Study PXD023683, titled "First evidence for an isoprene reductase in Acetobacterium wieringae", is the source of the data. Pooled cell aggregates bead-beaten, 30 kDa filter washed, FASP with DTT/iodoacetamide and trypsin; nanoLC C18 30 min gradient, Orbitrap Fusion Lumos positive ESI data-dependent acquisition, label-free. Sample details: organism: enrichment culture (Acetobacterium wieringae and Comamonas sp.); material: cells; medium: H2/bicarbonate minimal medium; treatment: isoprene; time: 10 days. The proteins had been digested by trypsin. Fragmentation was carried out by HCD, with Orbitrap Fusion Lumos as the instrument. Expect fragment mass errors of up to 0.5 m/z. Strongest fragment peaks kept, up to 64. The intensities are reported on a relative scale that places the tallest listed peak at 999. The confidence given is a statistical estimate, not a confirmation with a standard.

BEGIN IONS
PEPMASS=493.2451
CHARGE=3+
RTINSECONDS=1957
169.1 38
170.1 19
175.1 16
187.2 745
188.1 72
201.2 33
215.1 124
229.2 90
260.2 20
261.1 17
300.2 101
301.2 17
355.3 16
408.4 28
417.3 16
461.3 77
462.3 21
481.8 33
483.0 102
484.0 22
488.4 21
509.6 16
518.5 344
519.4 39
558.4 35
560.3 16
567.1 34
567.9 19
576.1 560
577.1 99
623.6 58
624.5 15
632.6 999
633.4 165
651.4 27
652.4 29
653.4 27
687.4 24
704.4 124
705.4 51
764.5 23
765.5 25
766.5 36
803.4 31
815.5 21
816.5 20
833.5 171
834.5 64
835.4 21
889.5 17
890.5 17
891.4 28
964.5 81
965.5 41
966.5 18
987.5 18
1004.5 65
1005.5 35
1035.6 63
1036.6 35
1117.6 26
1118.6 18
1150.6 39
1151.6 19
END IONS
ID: DVLDAMEKDSNIK (very strong)
Modifications: none
Elemental formula: C61H104N16O24S
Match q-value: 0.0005
Neutral mass: 1476.713 Da
Order not shown by the fragments: D1-V2, K8-D9, S10-N11, I12-K13
Annotated peaks:
mz,ion
632.6,y11++
187.2,a2
576.1,y10++
518.5,y9++
833.5,y7
215.1,b2
704.4,y6
483.0,y8++
300.2,a3
964.5,y8
461.3,y4
834.5,y7 isotope
1035.6,y9
705.4,y6 isotope
965.5,y8 isotope
1150.6,y10
558.4,y5-H2O
1036.6,y9 isotope
408.4,y7-H2O++
687.4,y6-NH3
462.3,y4 isotope
815.5,y7-H2O
260.2,y2
1151.6,y10 isotope